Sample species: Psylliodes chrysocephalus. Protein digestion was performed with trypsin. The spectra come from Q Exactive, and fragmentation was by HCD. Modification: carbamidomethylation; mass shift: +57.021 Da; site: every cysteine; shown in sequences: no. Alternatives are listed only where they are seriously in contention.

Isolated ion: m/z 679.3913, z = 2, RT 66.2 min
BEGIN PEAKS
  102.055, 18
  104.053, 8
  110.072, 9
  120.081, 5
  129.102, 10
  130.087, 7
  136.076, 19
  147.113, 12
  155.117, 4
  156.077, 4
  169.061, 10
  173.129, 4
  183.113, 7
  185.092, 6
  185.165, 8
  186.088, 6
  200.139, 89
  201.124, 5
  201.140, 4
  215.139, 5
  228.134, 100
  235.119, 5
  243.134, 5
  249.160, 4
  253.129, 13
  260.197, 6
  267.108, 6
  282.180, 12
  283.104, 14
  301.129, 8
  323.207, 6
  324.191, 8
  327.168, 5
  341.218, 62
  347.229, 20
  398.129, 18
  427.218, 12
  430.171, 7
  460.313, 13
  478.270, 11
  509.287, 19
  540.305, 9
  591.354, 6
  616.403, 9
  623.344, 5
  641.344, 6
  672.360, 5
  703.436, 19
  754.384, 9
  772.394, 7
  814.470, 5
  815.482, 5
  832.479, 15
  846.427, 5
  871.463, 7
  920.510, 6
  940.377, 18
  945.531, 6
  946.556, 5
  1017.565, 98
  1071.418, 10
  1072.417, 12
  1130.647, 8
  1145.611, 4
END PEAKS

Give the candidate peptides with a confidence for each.
NLIPSLEITMVK - 98%

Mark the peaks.
imm(E) 102.06
imm(M) 104.05
y1-H2O+ 129.10
y1-NH3+ 130.09
y1+ 147.11
internal SL-CO 173.13
internal SL-H2O 183.11
internal PS 185.09
a2+ 200.14
internal SL 201.12
internal IT 215.14
b2+ 228.13
internal LE 243.13
b3-H2O+ 323.21
b3-NH3+ 324.19
b3+ 341.22
internal PSLE 427.22
y4+ 478.27
y9++ 509.29
internal PSLEI 540.31
y5+ 591.35
y8+ 920.51
y9+ 1017.57
y10+ 1130.65

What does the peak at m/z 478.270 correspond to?
The peak at m/z 478.270 is the ion y4+, which here means the last 4 residues (TMVK), charge 1+.

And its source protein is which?
KASH domain-containing protein (PSYICH_LOCUS12718, A0A9P0D983), residues 56 to 67.

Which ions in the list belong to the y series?
y1, y4, y5, y8, y9 and y10.